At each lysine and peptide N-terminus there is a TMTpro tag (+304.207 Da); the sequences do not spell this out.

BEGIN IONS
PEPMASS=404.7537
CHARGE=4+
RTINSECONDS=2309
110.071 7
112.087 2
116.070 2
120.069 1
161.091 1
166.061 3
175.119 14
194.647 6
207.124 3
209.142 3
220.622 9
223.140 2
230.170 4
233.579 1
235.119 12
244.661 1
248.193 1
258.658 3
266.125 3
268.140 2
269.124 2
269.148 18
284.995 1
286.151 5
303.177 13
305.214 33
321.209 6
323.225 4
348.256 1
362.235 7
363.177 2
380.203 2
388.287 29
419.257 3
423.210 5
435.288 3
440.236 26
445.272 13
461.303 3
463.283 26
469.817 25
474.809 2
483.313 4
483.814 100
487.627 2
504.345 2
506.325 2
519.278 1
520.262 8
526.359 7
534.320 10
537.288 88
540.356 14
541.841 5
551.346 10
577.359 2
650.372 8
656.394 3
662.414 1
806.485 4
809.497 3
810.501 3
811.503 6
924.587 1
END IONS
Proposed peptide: GTAKLPHQR - 0.99
Modified residues: only the fixed ones
Chemical formula: C59[13C]14H124N18[15N]4O18
Calculated mass: 1614.9815 Da
Share of listed intensity explained: 75%
Backbone bonds with an ion: 8 of 8
Protein: Inositol-tetrakisphosphate 1-kinase (ITPK1, Q13572)
Organism: Homo sapiens
Neutral mass: 1614.986 Da
Peptide ends: one end was not made by the enzyme
Peak labels:
  110.071 immonium H
  112.087 immonium R-NH3
  175.119 y1
  207.124 int. PH-CO
  220.622 y3++
  235.119 int. PH
  266.125 int. HQ
  269.148 y4++
  286.151 y2-NH3
  303.177 y2
  305.214 whole tag
  362.235 b1
  363.177 int. PHQ
  423.210 y3-NH3
  435.288 a2
  440.236 y3
  445.272 b2-H2O
  463.283 b2
  474.809 b4-H2O++
  483.814 b4++
  504.345 int. AK
  506.325 a3
  519.278 y4-H2O
  520.262 y4-NH3
  534.320 b3
  537.288 y4
  540.356 b5++
  541.841 y6++
  577.359 y7++
  650.372 y5

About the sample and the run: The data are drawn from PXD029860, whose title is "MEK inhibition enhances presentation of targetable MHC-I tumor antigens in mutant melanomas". Organism(s): Homo sapiens. MHC-I peptide immunoprecipitation from melanoma cell lines treated with MEK inhibitors (binimetinib or trametinib), multiplexed quantitative LC-MS/MS on Orbitrap Q Exactive HF-X or Orbitrap Exploris 480. Recorded for this sample: strain: SK-MEL-28; material: melanoma cells. Digestion protease: trypsin. For these measurements the instrument was Orbitrap Exploris 480 and fragmentation was done by HCD.